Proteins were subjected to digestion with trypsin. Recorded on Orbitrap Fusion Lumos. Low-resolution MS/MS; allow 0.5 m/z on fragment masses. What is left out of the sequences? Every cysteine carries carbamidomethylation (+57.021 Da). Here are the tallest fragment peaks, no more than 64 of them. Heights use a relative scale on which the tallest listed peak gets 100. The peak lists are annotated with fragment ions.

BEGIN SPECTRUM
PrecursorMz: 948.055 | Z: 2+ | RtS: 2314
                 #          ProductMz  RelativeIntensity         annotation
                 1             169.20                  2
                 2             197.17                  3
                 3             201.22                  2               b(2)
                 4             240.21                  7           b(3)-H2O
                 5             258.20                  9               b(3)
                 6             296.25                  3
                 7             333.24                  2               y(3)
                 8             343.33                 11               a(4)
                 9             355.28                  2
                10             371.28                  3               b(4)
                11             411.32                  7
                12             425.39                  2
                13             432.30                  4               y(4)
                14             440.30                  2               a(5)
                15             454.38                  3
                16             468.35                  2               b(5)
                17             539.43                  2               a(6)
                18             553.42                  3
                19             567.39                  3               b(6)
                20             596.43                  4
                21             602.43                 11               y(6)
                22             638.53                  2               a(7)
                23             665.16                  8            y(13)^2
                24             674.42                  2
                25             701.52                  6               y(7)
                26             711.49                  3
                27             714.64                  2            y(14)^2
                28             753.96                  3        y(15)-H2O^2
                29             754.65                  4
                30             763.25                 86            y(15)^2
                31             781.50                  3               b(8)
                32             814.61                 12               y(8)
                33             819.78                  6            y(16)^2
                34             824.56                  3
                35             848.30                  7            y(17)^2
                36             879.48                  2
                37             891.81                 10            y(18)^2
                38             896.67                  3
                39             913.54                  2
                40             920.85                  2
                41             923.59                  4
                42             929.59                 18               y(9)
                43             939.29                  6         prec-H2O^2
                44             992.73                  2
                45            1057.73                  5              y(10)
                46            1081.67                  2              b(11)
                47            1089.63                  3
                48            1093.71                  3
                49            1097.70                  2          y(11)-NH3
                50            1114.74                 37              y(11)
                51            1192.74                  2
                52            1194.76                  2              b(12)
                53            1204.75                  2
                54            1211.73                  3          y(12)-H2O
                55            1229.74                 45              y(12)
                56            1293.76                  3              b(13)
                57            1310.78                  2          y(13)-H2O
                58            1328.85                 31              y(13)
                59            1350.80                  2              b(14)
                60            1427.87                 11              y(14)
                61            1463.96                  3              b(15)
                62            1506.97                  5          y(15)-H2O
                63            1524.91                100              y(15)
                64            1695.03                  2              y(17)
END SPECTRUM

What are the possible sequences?
ISGLPVVDGKDLVGIVTGR (prob. 0.99)

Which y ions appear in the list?
y3, y4, y6, y7, y8, y9, y10, y11, y12, y13, y14, y15, y16, y17 and y18.

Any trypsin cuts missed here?
Yes: after K10 (1 in all).

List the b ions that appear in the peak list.
b2, b3, b4, b5, b6, b8, b11, b12, b13, b14 and b15.